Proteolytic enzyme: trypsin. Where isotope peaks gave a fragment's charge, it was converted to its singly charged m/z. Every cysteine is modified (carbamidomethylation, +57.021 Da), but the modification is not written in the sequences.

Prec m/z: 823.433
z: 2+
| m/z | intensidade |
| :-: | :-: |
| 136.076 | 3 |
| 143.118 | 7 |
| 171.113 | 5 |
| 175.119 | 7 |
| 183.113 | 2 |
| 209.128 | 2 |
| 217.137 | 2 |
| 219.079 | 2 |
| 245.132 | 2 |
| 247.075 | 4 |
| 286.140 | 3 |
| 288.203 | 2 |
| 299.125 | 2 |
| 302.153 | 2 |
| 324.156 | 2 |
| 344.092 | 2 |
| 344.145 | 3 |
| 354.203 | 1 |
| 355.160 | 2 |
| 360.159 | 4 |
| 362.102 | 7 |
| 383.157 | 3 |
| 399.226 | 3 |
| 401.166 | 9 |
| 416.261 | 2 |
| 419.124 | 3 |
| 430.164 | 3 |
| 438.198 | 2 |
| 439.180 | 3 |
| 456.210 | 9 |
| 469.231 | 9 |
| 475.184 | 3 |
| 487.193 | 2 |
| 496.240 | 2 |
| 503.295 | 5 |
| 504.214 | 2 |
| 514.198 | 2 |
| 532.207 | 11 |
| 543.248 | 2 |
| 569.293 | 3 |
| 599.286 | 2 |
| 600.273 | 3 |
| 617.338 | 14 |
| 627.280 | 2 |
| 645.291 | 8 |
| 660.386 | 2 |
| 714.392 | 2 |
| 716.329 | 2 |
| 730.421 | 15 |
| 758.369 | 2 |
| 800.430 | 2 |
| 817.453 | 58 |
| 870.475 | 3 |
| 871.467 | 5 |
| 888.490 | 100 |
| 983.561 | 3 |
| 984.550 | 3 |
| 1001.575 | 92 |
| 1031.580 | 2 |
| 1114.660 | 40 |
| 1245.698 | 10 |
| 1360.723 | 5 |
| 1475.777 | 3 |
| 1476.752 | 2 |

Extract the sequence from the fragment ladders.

The 2+ precursor at m/z 823.433 corresponds to a neutral mass of 1644.851 Da.

We read the y series from the C-terminus, starting from water plus a proton (19.018):
y1 175.119: +156.101 = R
y2 288.203: +113.084 = L/I
y3 416.261: +128.058 = Q
y4 503.295: +87.034 = S
y5 617.338: +114.043 = N
y6 730.421: +113.083 = L/I
y7 817.453: +87.032 = S
y8 888.490: +71.037 = A
y9 1001.575: +113.085 = L/I
y10 1114.660: +113.085 = L/I
y11 1245.698: +131.038 = M
y12 1360.723: +115.025 = D
Subtract the last y ion from the whole peptide (MH+): 285.14 = a mass that would fit E + R, or V + W

b fragments, read from the N-terminus, starting with one proton (1.007):
b2 171.113: +170.106 = a mass that would fit A + V, or G + L/I
b3 286.140: +115.027 = D
b4 401.166: +115.026 = D
b5 532.207: +131.041 = M
b6 645.291: +113.084 = L/I
b7 758.369: +113.078 = L/I

Together the steps give <gap 170.106>DDMLLASLNSQLR, with each open stretch written as its mass. I and L are not distinguished.

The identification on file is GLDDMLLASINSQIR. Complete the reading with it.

GL accounts for the 170.106 gap (calc. 170.106).
Whole peptide: calculated 1644.851 Da, measured 1644.851.

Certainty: 99%
Fragment matches: 143.118 = a2; 171.113 = b2; 175.119 = y1; 217.137 = int(ML-CO); 219.079 = int(DM-CO); 245.132 = int(ML); 247.075 = int(DM); 286.140 = b3; 288.203 = y2; 344.145 = int(LDD); 360.159 = int(DML); 362.102 = int(DDM); 383.157 = b4-H2O; 401.166 = b4; 416.261 = y3; 475.184 = int(LDDM); 503.295 = y4; 504.214 = a5; 514.198 = b5-H2O; 532.207 = b5; 617.338 = y5; 627.280 = b6-H2O; 645.291 = b6; 730.421 = y6; 758.369 = b7; 800.430 = y7-NH3; 817.453 = y7; 870.475 = y8-H2O; 871.467 = y8-NH3; 888.490 = y8; 983.561 = y9-H2O; 984.550 = y9-NH3; 1001.575 = y9; 1114.660 = y10; 1245.698 = y11; 1360.723 = y12